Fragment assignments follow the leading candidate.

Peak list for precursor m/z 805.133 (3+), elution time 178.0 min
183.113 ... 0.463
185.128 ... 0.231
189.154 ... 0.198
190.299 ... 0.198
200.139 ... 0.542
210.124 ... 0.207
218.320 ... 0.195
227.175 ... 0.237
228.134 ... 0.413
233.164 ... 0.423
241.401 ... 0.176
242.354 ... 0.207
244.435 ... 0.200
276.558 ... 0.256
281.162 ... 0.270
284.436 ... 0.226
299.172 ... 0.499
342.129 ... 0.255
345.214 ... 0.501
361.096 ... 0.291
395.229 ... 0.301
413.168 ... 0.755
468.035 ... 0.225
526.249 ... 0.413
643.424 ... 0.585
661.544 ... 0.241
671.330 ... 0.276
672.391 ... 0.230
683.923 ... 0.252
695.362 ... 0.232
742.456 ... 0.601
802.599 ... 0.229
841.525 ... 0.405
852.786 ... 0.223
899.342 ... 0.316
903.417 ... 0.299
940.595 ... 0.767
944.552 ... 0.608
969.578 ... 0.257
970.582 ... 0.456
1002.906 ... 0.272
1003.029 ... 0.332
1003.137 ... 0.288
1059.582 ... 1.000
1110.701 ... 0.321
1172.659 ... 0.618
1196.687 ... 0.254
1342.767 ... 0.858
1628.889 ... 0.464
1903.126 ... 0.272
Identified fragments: 200.139 -> a2+; 210.124 -> b2-H2O+; 228.134 -> b2+; 281.162 -> b3-H2O+; 299.172 -> b3+; 395.229 -> b4-NH3+; 643.424 -> y5+; 944.552 -> y8+; 1059.582 -> y9+; 1172.659 -> y10+; 1342.767 -> y12+; 1628.889 -> y15+
Proposed sequence: QVAIIFIGTQGLLDSVDLKQVR
Probability correct: 0.90
Competing matches: none
Modified residues: none
Molecular formula: C109H185N29O32
Calculated mass: 2412.3740 Da
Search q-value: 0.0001
Source protein: ATP synthase subunit alpha (atpA, Q8KAW8)
Location: 453-474
Protein's organism: Chlorobaculum tepidum

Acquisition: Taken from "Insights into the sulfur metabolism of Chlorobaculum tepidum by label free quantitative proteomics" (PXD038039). Origin (species): Chlorobaculum tepidum TLS. Recorded for this sample: material: whole cell lysate; time: 40 hours post incubation. Proteins were proteolysed with trypsin. Precursor fragmentation: HCD.